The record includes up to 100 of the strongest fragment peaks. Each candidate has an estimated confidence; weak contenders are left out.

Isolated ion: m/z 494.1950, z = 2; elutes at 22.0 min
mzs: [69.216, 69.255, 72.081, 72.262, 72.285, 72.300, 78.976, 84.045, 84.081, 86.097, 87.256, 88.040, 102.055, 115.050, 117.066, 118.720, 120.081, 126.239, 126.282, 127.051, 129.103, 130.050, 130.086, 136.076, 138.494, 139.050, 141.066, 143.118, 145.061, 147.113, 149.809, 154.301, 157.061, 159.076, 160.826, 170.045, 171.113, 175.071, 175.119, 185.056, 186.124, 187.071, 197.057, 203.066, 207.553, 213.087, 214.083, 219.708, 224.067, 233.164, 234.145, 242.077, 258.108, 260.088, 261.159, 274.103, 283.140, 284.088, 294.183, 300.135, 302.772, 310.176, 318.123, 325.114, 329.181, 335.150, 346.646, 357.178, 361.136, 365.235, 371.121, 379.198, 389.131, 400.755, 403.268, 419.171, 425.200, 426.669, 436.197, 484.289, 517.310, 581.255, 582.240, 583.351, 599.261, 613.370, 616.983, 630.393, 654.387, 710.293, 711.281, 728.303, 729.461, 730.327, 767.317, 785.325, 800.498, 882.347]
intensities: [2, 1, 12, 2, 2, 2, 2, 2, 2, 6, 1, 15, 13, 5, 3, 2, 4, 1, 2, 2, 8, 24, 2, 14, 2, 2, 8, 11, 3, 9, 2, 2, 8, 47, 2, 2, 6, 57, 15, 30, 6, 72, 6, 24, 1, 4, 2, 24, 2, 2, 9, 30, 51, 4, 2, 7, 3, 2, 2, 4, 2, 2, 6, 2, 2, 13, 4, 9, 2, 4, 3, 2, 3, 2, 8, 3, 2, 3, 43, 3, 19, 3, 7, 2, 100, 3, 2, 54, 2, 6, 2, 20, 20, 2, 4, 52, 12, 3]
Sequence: DSGEYTC[Carbamidomethyl]R (99%)
Modified residues: carbamidomethylation on C7
Elemental formula: C38H58N12O17S
Bonds covered: 6 of 7
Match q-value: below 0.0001
Measured neutral mass: 986.375 Da
Stretches of unproven order: D1-S2
Identified fragments: 84.045 is E-H2O immonium, 88.040 is a(1), 102.055 is E immonium, 117.066 is int SG-CO, 127.051 is int SG-H2O, 136.076 is Y immonium, 145.061 is int SG, 159.076 is int GE-CO, 175.071 is a(2), 175.119 is y(1), 185.056 is b(2)-H2O, 187.071 is int GE, 203.066 is b(2), 242.077 is b(3)-H2O, 260.088 is b(3), 274.103 is int SGE, 300.135 is y(4) 2+, 318.123 is y(2)-NH3, 335.150 is y(2), 361.136 is a(4), 371.121 is b(4)-H2O, 389.131 is b(4), 419.171 is y(3)-NH3, 436.197 is y(3), 581.255 is y(4)-H2O, 582.240 is y(4)-NH3, 599.261 is y(4), 710.293 is y(5)-H2O, 711.281 is y(5)-NH3, 728.303 is y(5), 767.317 is y(6)-H2O, 785.325 is y(6)

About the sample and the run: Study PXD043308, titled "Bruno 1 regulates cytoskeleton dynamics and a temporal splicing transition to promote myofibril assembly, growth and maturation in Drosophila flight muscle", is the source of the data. Biological source: Drosophila melanogaster. Sample conditions: material: flight muscle. Enzymatic digestion was performed using trypsin. Recorded with HCD fragmentation (instrument: Q Exactive HF).